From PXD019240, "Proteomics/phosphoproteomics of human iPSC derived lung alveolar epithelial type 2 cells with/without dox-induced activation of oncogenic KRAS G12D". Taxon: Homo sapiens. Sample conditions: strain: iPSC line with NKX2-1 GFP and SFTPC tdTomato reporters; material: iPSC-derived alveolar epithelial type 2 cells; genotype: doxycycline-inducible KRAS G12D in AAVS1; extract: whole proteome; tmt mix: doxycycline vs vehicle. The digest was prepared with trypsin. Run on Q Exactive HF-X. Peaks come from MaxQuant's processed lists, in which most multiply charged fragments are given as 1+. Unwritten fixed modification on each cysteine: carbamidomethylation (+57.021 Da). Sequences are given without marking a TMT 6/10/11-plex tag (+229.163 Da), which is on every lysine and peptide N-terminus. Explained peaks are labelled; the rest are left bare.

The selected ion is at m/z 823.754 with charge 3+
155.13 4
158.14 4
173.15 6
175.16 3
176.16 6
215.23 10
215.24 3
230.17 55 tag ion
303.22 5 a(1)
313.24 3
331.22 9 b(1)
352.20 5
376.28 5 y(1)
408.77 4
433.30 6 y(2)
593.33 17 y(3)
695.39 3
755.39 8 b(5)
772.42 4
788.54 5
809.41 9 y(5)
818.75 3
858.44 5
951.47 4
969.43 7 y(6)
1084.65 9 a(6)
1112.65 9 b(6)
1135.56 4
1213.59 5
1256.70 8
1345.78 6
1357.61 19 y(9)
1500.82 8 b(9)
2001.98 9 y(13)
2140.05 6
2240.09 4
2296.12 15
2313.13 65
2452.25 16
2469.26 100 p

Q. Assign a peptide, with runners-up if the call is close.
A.
- THTGEKPYQCSECGK (99%)

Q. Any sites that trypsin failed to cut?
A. None were missed.

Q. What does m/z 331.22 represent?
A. The signal at m/z 331.22 corresponds to b(1), namely the first residue (T), charge 1+.

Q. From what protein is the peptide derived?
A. Zinc finger protein 605 (ZNF605, Q86T29), residues 190 to 204; the same sequence is also encoded elsewhere (other genes: 3).